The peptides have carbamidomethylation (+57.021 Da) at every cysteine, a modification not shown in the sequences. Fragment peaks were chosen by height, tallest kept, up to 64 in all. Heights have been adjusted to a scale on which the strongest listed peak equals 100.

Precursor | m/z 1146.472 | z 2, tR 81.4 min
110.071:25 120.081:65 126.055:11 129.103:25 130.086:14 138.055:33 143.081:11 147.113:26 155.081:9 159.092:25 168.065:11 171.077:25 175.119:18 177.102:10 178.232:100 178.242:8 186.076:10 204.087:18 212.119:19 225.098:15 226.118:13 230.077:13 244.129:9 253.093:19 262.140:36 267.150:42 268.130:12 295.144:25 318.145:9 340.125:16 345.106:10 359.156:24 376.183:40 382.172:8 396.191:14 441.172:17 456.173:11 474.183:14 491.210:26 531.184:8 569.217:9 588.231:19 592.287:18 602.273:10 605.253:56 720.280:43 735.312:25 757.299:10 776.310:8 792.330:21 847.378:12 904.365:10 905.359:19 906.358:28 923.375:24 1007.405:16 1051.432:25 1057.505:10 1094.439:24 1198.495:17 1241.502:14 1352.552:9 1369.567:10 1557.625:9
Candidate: FFTSHN[Deamidated]GMQFSTWDNDNDK (confident, 99%)
Modified residues: deamidation on N6
Formula: C100H134N26O35S
Monoisotopic mass: 2290.9226 Da
Share of listed intensity explained: 67%
Protein: Fibrinogen gamma chain (FGG, P02679)
Neutral mass: 2290.929 Da
Order taken from the database: H5-N6
Assigned peaks:
110.071:25[immonium H] 120.081:65[immonium F] 126.055:11[unknown] 129.103:25[y1-H2O] 130.086:14[y1-NH3] 138.055:33[unknown] 143.081:11[unknown] 147.113:26[y1] 155.081:9[unknown] 159.092:25[immonium W] 168.065:11[unknown] 171.077:25[unknown] 175.119:18[unknown] 177.102:10[unknown] 178.232:100[unknown] 178.242:8[unknown] 186.076:10[unknown] 204.087:18[unknown] 212.119:19[unknown] 225.098:15[internal SH] 226.118:13[unknown] 230.077:13[internal DN] 244.129:9[y2-H2O] 253.093:19[internal HN[Deamidated]] 262.140:36[y2] 267.150:42[a2] 268.130:12[unknown] 295.144:25[b2] 318.145:9[unknown] 340.125:16[internal SHN[Deamidated]] 345.106:10[internal DND] 359.156:24[y3-NH3] 376.183:40[y3] 382.172:8[unknown] 396.191:14[b3] 441.172:17[internal TSHN[Deamidated]] 456.173:11[unknown] 474.183:14[y4-NH3] 491.210:26[y4] 531.184:8[internal WDND] 569.217:9[unknown] 588.231:19[y5-NH3] 592.287:18[unknown] 602.273:10[b5-H2O] 605.253:56[y5] 720.280:43[y6] 735.312:25[b6] 757.299:10[unknown] 776.310:8[unknown] 792.330:21[b7] 847.378:12[unknown] 904.365:10[unknown] 905.359:19[y15²⁺] 906.358:28[y7] 923.375:24[b8] 1007.405:16[y8] 1051.432:25[b9] 1057.505:10[unknown] 1094.439:24[y9] 1198.495:17[b10] 1241.502:14[y10] 1352.552:9[unknown] 1369.567:10[y11] 1557.625:9[y13]

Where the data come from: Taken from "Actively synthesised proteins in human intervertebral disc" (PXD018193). Taxon: Homo sapiens. Conditions of this sample: material: nucleus pulposus; treatment: ex vivo explant culture with heavy arginine and lysine in hypoxia (1% oxygen); time: 7 days; medium: arginine- and lysine-free alpha-MEM with 10% dialysed FBS, Arg6 and Lys4. The peptides come from proteins digested with trypsin. Acquisition: HCD on Orbitrap Fusion Lumos.